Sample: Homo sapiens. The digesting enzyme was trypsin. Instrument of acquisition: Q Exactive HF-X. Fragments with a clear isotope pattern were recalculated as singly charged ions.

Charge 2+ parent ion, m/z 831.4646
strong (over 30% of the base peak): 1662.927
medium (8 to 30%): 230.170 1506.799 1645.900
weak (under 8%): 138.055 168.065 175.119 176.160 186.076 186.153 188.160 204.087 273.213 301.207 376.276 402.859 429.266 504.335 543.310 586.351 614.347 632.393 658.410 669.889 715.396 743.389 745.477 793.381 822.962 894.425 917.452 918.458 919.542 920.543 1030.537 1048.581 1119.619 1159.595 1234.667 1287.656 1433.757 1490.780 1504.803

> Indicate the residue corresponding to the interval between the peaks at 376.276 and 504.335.
The step is 128.059; glutamine (Q) has residue mass 128.059 and matches it.

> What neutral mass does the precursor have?
1660.915 Da, obtained as 2 × (m/z − 1.00728).

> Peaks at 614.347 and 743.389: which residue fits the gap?
Observed 129.042, residue mass 129.043, matched to glutamate (E).

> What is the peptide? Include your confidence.
(+229.16)-AQNAESSLQQK(+229.16)
Reliability: near certain

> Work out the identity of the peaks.
230.17	intact tag
504.34	y2
376.28	y1
301.21	b1
429.27	b2
743.39	b5
632.39	y3
543.31	b3
273.21	a1
1030.54	b8
1048.58	y7
919.54	y6
614.35	b4
586.35	a4
917.45	b7
1119.62	y8
715.40	a5
745.48	y4

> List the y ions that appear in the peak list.
y1, y2, y3, y4, y6, y7 and y8.

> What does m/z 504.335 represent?
The identity of the m/z 504.335 peak is y2: the last 2 residues (QK), charge 1+.

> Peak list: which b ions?
b1, b2, b3, b4, b5, b7 and b8.

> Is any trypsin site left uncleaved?
No, none.